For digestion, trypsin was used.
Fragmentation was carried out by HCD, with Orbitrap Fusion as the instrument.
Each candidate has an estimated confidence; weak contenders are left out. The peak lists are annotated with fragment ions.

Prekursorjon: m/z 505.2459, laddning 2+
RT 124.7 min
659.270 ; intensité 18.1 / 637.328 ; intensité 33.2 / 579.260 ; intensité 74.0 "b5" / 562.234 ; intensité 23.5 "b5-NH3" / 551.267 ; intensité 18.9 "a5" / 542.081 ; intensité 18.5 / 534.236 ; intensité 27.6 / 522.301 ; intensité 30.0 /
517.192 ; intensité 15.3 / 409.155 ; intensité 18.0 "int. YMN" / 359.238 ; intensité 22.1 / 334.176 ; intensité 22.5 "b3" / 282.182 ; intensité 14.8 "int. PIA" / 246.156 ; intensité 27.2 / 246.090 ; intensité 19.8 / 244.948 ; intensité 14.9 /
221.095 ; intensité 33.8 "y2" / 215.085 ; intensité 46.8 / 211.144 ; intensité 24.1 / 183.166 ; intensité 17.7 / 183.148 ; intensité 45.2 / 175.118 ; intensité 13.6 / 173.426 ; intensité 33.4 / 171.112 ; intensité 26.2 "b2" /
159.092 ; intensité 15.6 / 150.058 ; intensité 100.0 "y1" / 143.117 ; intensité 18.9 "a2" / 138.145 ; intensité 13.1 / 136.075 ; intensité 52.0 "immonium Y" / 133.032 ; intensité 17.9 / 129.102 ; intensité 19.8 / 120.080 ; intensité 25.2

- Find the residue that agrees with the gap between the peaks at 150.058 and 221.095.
  A residue mass of 71.037, that of alanine (A), matches the observed gap of 71.037.

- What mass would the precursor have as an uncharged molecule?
  1008.477 Da [(m/z − 1.00728) × 2].

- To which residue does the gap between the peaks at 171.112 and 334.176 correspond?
  Delta = 163.064; match: tyrosine (Y) (residue mass 163.063).

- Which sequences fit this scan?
  VAYMNPIAM (98%)

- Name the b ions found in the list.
  b2, b3 and b5.

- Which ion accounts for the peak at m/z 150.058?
  m/z 150.058 is labelled y1, which refers to the last residue (M), charge 1+.

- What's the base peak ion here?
  The signal at m/z 150.058 is annotated y1: the last residue (M), charge 1+.

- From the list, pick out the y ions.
  y1 and y2.